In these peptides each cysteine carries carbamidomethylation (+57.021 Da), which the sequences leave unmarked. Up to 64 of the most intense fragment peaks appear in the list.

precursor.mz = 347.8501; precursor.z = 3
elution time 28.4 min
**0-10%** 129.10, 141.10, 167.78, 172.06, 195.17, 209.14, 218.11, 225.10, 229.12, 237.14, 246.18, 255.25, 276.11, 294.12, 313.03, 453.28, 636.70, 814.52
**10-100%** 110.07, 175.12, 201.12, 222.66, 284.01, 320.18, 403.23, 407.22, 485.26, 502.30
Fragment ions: 175.12 = y1, 403.23 = y3, 502.30 = y4, 320.18 = y5^2+, 407.22 = y7^2+, 229.12 = b2, 201.12 = a2, 209.14 = int HV-CO, 225.10 = int SH, 237.14 = int HV, 110.07 = immonium H
First choice: N(+0.98)LSSHVVER [high, 99%]
Mods: deamidation on N1
Chemical formula: C43H72N14O16
Share of listed intensity explained: 70%
Bonds covered: 5 of 8
Protein match: Zinc finger protein 670 (ZNF670, Q9BS34)
Protein's organism: Homo sapiens
Order not shown by the fragments: N1-L2, V7-E8

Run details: Sample: Homo sapiens. The peptides result from digestion with trypsin. Precursor fragmentation: HCD.